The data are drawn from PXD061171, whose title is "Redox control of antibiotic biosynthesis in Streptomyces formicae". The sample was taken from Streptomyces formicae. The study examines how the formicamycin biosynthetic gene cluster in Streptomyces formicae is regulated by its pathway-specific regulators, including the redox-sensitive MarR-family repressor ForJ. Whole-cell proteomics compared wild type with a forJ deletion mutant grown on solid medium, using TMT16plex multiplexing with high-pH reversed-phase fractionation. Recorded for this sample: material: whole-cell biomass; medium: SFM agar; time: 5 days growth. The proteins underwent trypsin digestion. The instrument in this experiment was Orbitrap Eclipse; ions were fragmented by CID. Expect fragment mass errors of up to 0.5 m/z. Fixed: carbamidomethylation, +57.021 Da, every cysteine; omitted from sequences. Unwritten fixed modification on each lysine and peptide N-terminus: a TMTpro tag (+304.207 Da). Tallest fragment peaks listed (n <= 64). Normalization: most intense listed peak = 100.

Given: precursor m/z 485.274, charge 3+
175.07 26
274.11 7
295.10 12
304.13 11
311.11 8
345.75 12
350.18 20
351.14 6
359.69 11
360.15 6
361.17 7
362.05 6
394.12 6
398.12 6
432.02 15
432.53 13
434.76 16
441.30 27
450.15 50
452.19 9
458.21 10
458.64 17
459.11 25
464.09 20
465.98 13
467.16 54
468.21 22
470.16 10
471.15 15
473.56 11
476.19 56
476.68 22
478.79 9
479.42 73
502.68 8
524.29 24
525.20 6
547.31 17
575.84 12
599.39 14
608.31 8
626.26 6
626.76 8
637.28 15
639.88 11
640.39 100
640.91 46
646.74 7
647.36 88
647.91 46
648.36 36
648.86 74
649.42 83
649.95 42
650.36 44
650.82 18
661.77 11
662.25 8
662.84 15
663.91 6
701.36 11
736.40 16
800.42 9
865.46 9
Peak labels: 175.07: y1 +R, 304.13: y2 +E, 361.17: y3 +G, 524.29: y4 +Y, 637.28: y5 +I, 736.40: y6 +V, 865.46: y7 +E, 295.10: b2^2+ +QR, 465.98: b5^2+ +EVI, 547.31: b6^2+ +Y, 575.84: b7^2+ +G, 640.39: b8^2+ +E, 701.36: b3-NH3, 359.69: b3^2+ or y6-H2O^2+, 479.42: p-H2O^3+, 525.20: y4 iso1
Candidate sequences: {"QREVIYGER": 0.99}
Intensity explained: 25%; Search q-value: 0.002; From protein: Protein translocase subunit SecA (secA, A0A291Q9L4); Measured neutral mass: 1452.800 Da; Residues the ladder does not order: Q1-R2